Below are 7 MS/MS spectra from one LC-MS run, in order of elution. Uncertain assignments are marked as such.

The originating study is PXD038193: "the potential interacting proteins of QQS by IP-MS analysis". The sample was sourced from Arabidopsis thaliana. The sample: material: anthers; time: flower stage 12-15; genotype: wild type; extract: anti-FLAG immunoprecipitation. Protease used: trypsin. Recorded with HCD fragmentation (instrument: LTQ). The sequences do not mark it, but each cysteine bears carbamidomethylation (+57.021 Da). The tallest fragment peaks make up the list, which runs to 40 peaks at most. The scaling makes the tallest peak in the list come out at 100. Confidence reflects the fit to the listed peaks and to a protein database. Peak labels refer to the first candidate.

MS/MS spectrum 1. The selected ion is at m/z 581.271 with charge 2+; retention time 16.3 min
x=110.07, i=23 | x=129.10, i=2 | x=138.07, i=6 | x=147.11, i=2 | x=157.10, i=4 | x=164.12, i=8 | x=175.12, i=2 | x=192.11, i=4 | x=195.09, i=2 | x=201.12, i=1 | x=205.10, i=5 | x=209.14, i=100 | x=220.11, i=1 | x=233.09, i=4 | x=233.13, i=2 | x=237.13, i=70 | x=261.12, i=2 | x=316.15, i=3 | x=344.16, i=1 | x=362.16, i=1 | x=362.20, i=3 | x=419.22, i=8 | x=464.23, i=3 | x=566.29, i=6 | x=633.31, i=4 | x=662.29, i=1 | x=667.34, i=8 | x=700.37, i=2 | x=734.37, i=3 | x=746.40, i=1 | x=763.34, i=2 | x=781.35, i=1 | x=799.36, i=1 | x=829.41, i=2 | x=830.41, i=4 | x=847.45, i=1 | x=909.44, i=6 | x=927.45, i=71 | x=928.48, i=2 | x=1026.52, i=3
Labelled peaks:
ion	m/z
y1	175.12
y6	633.31
y7	746.40
Putative IDs:
* DGDQLGGCAIR: 50%

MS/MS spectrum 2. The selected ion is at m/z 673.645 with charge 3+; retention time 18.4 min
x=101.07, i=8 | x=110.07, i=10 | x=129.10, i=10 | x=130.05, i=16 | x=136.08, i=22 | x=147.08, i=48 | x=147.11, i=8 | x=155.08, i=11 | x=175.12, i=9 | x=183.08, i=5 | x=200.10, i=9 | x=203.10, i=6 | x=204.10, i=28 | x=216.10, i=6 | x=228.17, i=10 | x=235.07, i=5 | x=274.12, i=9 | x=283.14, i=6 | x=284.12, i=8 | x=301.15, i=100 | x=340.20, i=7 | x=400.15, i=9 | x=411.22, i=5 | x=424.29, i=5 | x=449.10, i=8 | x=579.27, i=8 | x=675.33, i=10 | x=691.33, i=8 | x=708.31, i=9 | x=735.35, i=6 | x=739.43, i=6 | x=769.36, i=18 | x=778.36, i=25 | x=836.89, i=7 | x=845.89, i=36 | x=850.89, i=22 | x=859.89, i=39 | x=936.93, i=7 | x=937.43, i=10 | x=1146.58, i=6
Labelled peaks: none made
Putative IDs: not identified

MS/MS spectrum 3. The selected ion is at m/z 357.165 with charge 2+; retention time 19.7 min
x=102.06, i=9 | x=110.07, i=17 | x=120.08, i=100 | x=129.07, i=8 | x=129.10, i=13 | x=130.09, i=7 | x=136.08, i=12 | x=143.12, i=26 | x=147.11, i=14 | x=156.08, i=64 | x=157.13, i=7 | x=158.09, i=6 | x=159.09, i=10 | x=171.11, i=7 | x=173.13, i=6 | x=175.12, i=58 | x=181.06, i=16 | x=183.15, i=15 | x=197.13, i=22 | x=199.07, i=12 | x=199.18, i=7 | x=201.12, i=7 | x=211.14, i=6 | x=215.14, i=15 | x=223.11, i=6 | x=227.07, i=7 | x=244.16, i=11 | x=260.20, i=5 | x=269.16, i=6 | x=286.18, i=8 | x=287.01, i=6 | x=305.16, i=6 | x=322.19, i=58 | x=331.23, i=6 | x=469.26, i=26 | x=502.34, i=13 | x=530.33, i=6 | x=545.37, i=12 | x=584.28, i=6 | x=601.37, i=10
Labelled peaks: none made
Putative IDs: unidentified

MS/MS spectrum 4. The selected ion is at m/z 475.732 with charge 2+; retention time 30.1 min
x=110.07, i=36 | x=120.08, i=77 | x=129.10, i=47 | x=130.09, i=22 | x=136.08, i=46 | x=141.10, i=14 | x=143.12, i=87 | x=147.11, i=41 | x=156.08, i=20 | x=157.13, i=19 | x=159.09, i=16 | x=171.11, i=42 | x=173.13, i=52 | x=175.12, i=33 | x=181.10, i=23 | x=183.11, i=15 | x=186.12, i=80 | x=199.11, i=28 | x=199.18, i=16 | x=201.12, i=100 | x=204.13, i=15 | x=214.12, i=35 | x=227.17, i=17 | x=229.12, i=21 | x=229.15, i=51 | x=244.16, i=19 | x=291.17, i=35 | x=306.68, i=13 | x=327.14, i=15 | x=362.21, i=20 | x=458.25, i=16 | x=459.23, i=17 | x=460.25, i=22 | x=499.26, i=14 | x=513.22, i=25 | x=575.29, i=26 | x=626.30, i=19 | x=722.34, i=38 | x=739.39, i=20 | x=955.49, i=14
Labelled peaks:
ion	m/z
imm(F)	120.08
y1	175.12
a2	201.12
b2	229.12
y4	460.25
y6	722.34
Putative IDs:
* DIFDVEGR: 70%

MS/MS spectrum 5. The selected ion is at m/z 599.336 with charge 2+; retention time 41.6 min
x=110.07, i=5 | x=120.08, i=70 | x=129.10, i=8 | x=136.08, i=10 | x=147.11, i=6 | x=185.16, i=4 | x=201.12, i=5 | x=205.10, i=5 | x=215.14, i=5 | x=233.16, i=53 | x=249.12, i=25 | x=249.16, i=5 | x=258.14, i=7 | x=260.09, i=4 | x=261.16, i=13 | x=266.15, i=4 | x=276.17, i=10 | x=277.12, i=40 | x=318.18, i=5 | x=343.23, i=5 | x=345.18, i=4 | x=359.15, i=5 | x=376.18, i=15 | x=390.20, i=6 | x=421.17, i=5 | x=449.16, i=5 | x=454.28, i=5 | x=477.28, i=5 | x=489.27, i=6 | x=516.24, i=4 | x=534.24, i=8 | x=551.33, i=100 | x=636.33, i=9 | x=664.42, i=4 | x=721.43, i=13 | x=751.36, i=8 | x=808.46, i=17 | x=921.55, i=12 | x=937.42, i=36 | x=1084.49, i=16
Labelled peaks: none made
Putative IDs: none found
Part of the spectrum fits: IFGEDFLNDK, 2+, precursor 599.29. Ions: y1 147.11, b2 261.16, b3 318.18, y3 376.18, y4 489.27, y5 636.33, y6 751.36, y8 937.42, y9 1084.49

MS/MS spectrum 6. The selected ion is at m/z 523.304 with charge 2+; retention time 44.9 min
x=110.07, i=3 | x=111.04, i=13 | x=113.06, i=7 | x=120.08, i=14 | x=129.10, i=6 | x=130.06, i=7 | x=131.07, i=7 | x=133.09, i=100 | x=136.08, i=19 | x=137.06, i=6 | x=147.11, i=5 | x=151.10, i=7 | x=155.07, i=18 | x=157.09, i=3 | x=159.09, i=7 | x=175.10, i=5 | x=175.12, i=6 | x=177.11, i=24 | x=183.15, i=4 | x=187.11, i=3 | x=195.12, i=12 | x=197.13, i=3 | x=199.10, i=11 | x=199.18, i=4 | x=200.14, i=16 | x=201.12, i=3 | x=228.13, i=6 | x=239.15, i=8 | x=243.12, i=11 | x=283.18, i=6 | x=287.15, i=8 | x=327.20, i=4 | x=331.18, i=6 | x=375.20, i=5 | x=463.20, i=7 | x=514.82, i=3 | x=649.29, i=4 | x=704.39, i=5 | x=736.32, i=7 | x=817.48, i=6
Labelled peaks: none made
Putative IDs: not identified

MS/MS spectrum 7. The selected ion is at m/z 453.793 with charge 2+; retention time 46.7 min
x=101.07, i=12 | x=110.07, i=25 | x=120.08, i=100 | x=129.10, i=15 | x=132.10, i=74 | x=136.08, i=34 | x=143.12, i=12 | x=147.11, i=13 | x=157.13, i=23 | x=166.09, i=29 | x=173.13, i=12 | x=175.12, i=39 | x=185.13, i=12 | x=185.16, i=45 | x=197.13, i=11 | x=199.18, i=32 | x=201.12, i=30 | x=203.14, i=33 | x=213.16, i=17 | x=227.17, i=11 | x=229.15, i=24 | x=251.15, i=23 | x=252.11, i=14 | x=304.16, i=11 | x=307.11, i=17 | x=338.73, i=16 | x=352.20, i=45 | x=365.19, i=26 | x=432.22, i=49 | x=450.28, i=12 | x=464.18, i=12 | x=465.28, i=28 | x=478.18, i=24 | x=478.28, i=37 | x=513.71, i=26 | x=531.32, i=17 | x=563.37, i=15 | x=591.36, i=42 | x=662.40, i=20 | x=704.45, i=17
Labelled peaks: none made
Putative IDs: unknown